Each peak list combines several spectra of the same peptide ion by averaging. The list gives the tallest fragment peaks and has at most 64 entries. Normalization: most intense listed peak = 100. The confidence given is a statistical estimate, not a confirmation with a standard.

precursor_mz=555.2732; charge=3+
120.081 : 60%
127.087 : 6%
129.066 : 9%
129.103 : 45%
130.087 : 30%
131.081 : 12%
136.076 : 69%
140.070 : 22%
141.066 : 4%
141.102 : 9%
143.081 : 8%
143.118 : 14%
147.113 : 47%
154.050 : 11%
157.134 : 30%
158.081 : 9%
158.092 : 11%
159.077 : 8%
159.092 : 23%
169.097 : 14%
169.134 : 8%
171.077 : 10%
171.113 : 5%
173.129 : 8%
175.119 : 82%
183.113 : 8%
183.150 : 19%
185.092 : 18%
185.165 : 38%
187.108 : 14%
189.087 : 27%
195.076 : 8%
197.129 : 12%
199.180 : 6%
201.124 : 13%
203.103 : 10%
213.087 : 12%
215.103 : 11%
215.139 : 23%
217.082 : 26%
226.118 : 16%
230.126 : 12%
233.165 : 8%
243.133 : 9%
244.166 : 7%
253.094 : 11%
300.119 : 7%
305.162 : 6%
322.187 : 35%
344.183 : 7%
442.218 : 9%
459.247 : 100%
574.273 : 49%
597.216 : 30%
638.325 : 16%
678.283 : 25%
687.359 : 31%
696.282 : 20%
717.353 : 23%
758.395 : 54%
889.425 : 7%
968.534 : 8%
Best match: ETSAADVPLAIDHFR, carrying a sodium ion in place of a proton (+21.982 Da) at an undetermined site
ID confidence: high
Lower-ranked matches: -
Source protein: Aldehyde dehydrogenase B (aldB, P37685); Protein's organism: Escherichia coli
Peak annotations: 120.081 (imm(F)), 131.081 (internal SA-CO), 141.066 (internal SA-H2O), 143.081 (internal AA), 158.092 (y1-NH3), 159.077 (internal SA), 169.134 (internal VP-CO), 171.077 (internal TS-H2O), 175.119 (y1), 189.087 (internal TS), 197.129 (internal VP), 203.103 (a2), 213.087 (b2-H2O), 230.126 (y3²⁺), 253.094 (internal DH), 300.119 (b3-H2O), 305.162 (y2-NH3), 322.187 (y2), 344.183 (y5²⁺), 442.218 (y3-NH3), 459.247 (y3), 574.273 (y4), 597.216 (b6), 638.325 (y11²⁺), 687.359 (y5), 696.282 (b7), 758.395 (y6), 968.534 (y8)

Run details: Taxonomy: Escherichia coli. Fragmentation mode: HCD.